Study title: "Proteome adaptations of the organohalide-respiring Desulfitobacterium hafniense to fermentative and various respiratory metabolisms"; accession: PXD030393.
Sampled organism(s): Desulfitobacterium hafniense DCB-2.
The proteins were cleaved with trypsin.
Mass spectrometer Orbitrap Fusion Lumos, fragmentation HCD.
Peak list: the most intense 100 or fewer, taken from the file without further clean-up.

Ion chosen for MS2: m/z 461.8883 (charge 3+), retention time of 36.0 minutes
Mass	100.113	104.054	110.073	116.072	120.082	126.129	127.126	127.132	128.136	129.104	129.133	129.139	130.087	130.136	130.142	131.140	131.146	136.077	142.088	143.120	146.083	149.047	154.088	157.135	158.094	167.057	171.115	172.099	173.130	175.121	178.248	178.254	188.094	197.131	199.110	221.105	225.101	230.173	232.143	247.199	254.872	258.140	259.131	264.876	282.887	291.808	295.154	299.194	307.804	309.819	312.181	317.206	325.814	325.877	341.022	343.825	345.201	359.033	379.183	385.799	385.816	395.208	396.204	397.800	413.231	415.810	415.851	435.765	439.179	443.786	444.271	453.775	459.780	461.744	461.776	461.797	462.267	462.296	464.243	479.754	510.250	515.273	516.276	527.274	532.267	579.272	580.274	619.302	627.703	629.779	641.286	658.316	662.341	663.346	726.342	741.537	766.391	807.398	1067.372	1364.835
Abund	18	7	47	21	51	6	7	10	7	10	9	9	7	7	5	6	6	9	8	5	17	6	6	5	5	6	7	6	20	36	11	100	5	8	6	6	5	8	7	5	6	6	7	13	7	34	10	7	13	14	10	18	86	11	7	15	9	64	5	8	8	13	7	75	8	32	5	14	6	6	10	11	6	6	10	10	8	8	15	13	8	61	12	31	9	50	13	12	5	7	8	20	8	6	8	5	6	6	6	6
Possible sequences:
  (+229.16)-SM(+15.99)DFMNTHR 0.99
PTMs: a TMT 6/10/11-plex tag on the N-terminus and oxidation on M2; Chemical formula: C54[13C]4H91N16[15N]O18S2; Monoisotopic mass: 1382.6274 Da; Error: +11.3 ppm; Intensity explained: 36%; Source protein: Peptidase M29 aminopeptidase II (Dhaf_2902, B8FYK2); Species: Desulfitobacterium hafniense; Neutral mass: 1382.643 Da; Order not fixed by the main ion series: none
Interpreted peaks: 515.273 = b3-64 | 120.082 = Imm-F | 579.272 = b3 | 110.073 = Imm-H | 175.121 = y1 | 527.274 = y4 | 658.316 = y5 | 317.206 = b1 | 464.243 = b2 | 580.274 = b3 M+1 | 516.276 = b3-64 M+1 | 295.154 = y2-17 | 127.132 = reporter ion | 312.181 = y2 | 129.139 = reporter ion | 129.133 = reporter ion | 641.286 = y5-17 | 230.173 = cleaved tag | 413.231 = y3 | 726.342 = b4 | 662.341 = b4-64 | 510.250 = y4-17 | 127.126 = reporter ion | 128.136 = reporter ion | 396.204 = y3-17 | 104.054 = Imm-M | 130.136 = reporter ion | 126.129 = reporter ion | 131.140 = reporter ion | 131.146 = reporter ion | 663.346 = b4-64 M+1 | 158.094 = y1-17 | 130.142 = reporter ion